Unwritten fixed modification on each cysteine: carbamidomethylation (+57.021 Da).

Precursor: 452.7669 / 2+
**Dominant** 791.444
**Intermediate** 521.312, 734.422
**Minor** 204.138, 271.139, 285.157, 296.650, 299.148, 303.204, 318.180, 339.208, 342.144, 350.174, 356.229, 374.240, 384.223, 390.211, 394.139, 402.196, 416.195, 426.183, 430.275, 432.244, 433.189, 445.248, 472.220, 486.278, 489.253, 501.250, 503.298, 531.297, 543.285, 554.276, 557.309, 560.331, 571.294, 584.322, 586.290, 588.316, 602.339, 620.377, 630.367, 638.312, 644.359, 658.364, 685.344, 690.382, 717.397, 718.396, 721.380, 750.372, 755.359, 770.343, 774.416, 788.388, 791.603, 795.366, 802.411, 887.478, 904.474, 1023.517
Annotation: 204.138 y2+, 271.139 internal GNV, 285.157 b3+, 303.204 y3+, 318.180 internal VFA, 356.229 y4-H2O+, 374.240 y4+, 384.223 b4+, 503.298 a5+, 521.312 y5+, 531.297 b5+, 584.322 b6-H2O+, 602.339 b6+, 620.377 y6+, 717.397 y7-NH3+, 734.422 y7+, 774.416 y8-NH3+, 791.444 y8+
Top hit: LGNVFAVGK
Confidence: 99%
Close rivals: none found
Calculated monoisotopic mass: 903.5178 Da; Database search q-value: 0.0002; Protein's organism: Phytophthora nicotianae

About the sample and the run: The sample was obtained from Phytophthora nicotianae. The proteins underwent trypsin digestion. These spectra were measured on timsTOF Pro.